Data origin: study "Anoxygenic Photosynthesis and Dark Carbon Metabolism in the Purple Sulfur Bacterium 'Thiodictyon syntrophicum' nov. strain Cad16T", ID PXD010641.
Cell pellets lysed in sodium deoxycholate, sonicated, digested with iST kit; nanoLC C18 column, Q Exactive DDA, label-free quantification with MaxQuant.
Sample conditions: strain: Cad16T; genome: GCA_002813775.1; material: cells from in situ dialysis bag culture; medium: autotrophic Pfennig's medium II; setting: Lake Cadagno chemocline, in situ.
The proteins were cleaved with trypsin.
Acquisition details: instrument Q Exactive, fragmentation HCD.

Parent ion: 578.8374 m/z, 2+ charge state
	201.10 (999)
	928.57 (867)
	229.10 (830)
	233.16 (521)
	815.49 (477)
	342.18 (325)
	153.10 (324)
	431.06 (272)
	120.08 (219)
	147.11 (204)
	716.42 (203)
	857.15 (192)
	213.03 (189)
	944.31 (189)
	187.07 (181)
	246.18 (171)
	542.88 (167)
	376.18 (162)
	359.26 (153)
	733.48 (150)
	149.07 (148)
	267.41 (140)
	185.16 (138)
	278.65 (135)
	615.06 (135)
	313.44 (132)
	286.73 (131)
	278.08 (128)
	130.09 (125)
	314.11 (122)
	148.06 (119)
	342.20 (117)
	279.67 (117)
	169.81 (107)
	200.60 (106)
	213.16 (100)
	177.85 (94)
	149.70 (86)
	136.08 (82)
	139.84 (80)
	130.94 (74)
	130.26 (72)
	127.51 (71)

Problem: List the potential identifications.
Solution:
1. PMLVEEVIVK - 0.99

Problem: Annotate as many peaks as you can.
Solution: y1-17 (130.09), y1 (147.11), LV-28 internal (185.16), a2 (201.10), LV internal (213.16), b2 (229.10), y2 (246.18), b3 (342.18), LVE internal (342.20), y3 (359.26), y6 (716.42), y7 (815.49), y8 (928.57)

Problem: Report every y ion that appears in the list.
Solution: y1, y2, y3, y6, y7 and y8.

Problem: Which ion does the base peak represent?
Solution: m/z 201.10 is due to a2, that is, the first 2 residues (PM), charge 1+, minus CO.